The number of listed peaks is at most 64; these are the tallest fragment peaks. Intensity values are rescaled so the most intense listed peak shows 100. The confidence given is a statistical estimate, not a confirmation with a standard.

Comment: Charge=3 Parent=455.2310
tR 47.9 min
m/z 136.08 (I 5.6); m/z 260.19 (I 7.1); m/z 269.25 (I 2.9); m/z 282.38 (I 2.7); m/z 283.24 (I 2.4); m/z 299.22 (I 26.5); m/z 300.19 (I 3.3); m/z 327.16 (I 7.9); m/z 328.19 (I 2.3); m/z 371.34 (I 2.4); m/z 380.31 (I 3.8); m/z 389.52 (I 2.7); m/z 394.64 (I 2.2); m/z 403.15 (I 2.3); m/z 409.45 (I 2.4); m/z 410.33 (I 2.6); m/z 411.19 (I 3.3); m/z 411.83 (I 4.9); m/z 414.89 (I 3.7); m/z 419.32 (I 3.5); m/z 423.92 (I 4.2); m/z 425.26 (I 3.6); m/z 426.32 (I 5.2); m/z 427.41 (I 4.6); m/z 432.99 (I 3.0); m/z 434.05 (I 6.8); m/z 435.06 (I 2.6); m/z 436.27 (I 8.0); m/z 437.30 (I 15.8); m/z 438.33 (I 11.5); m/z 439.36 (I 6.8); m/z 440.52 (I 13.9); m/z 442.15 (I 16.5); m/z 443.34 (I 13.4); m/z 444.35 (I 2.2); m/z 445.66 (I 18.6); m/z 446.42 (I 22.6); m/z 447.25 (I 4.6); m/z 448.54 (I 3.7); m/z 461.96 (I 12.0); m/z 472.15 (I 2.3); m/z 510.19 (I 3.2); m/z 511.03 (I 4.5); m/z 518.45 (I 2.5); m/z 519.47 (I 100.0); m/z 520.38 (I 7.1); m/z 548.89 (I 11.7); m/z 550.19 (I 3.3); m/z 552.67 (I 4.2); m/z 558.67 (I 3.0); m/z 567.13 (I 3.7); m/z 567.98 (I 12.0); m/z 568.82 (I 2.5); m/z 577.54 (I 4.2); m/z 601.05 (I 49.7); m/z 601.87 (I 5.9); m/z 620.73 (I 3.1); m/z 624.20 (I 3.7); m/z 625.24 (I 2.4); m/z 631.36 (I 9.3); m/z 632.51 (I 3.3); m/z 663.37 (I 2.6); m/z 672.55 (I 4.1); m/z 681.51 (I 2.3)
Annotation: 260.19 = y2 +LK; 631.36 = y5 +LEE; 461.96 = y7++ +YK; 519.47 = y8++ +D; 601.05 = y9++ +Y; 327.16 = b2 +YY; 442.15 = b3 +D; 299.22 = a2; 632.51 = y5 isotope
Putative peptide: YYDYKLEELK [0.99]
Monoisotopic mass: 1362.6707 Da
Precursor mass error: +0.3 ppm
Cleavages seen: 5 of 9
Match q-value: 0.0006

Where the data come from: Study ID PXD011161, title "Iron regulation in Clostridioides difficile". Derived from Clostridioides difficile 050-P50-2011. Experimental condition: material: cells (cytoplasmic proteome); genotype: wild type; treatment: low iron; dose: 0.2 µM iron; time: exponential growth phase; medium: Clostridium difficile minimal medium (CDMM). The proteins had been digested by trypsin. The spectra come from LTQ Orbitrap Elite, and fragmentation was by CID. Fragment m/z values are accurate only to about 0.5.